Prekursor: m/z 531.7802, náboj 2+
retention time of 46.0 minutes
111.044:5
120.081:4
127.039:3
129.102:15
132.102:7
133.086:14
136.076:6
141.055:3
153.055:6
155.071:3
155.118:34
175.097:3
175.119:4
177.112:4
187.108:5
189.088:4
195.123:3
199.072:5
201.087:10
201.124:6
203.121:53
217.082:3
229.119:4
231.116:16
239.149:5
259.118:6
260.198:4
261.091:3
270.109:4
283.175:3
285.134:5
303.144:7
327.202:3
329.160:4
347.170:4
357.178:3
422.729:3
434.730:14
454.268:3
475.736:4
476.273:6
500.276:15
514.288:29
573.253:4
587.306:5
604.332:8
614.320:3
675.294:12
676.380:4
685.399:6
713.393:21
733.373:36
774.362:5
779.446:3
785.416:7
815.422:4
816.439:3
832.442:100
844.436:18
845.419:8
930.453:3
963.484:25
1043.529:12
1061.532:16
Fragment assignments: 132.102 -> y1 +L | 260.198 -> y2 +K | 476.273 -> y4 +SE | 604.332 -> y5 +Q | 733.373 -> y6 +E | 832.442 -> y7 +V | 963.484 -> y8 +M | 231.116 -> b2 +VM | 587.306 -> y5-NH3 | 815.422 -> y7-NH3 | 203.121 -> a2 | 189.088 -> SE-CO internal | 199.072 -> SE-H2O internal | 201.124 -> VE-CO internal | 217.082 -> SE internal | 229.119 -> VE internal | 357.178 -> VEQ internal
Leading candidate: VMVEQSEKL (prob. 0.99)
Chemical formula: C45H79N11O16S
Backbone bonds with an ion: 7 of 8
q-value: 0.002
Organism: Homo sapiens
Order not fixed by the main ion series: S6-E7

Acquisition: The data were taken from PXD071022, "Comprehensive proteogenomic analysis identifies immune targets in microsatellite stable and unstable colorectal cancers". The sample analysed here came from Homo sapiens. Sample conditions: material: primary tumor tissue (colon); clinical group: colorectal adenocarcinoma; extract: HLA class I peptides (W6/32 immunoprecipitation). These peptides were analyzed without prior protease digestion. MS used: Orbitrap Ascend.